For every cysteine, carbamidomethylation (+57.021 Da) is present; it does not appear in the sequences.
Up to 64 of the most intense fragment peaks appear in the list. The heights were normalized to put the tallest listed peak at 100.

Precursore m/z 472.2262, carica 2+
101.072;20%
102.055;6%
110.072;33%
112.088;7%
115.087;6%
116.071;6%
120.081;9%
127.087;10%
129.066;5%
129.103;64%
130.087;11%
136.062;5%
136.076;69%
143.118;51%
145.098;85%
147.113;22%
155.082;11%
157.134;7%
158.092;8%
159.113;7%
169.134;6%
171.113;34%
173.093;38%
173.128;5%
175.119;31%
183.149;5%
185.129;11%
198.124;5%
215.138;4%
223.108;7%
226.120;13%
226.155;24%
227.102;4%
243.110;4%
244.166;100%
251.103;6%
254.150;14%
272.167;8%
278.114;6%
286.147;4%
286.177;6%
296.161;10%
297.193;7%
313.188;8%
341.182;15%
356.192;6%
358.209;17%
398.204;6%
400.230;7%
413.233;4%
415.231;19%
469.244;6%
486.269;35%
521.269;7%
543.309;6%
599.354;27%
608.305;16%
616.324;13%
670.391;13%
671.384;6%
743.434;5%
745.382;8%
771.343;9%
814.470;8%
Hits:
1. TAYSYNPK	probable, 90%
Mods: none; Intensity explained: 46%; Cleavages seen: 6 of 7; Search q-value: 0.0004; From protein: Dolichyl-diphosphooligosaccharide--protein glycosyltransferase subunit WBP1 (NCU00669, Q7SHY4); Organism: Neurospora crassa; Precursor neutral mass: 942.438 Da
What each peak is:
- 129.103: y1-18
- 130.087: y1-17
- 136.076: Y immonium
- 145.098: a2
- 147.113: y1
- 155.082: b2-18
- 173.093: b2
- 226.155: y2-18
- 244.166: y2
- 341.182: y3-17
- 358.209: y3
- 521.269: y4
- 608.305: y5

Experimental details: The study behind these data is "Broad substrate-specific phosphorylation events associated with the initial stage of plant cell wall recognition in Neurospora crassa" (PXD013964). Organism(s): Neurospora crassa. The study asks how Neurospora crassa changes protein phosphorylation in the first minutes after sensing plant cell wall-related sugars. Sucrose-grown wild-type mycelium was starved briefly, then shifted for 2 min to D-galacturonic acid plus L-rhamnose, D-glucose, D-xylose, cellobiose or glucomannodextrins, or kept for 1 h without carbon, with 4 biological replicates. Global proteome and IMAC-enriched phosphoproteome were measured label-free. Experimental condition: strain: FGSC 2489; genotype: wild type; medium: Vogel's salts, pre-grown on 2% sucrose; treatment: cellobiose; dose: 0.5%; time: 2 minute. Digested with trypsin. Tandem mass spectra were obtained on Q Exactive.